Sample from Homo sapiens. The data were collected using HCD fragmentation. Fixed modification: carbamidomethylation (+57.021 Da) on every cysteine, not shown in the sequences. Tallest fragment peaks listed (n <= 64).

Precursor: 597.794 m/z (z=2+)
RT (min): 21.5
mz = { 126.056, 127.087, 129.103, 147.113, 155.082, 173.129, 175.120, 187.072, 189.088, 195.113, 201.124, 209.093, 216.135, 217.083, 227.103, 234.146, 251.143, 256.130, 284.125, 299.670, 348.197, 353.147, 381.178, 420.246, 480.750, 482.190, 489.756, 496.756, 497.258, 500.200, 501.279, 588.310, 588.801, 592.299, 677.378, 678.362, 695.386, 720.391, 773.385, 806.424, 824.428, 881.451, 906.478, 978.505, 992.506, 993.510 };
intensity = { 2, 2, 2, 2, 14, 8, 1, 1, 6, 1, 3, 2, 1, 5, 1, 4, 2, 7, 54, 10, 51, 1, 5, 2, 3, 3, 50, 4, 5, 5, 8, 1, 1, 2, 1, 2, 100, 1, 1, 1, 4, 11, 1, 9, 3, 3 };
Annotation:
127.087,int. PG-28
155.082,int. PG
175.120,y1
187.072,int. GE
189.088,a2
195.113,int. PP
209.093,int. EP-18
217.083,b2
227.103,int. EP
256.130,int. PAS
284.125,int. EPG
299.670,y6^2
348.197,y7^2
353.147,b4-18
381.178,int. PGEP
480.750,y10-18^2
482.190,b5-18
489.756,y10^2
500.200,b5
501.279,y5
677.378,y7-18
678.362,y7-17
695.386,y7
806.424,y8-18
824.428,y8
881.451,y9
978.505,y10
Candidate: SEPGEPPPASAR
Estimated confidence: 99%
Theoretical neutral mass: 1193.5677 Da | Bond coverage: 7 of 11 | Protein match: RNA-binding protein FXR2 (FXR2, P51116) | Location: 533-544 | Protein's organism: Homo sapiens | Precursor neutral mass: 1193.573 Da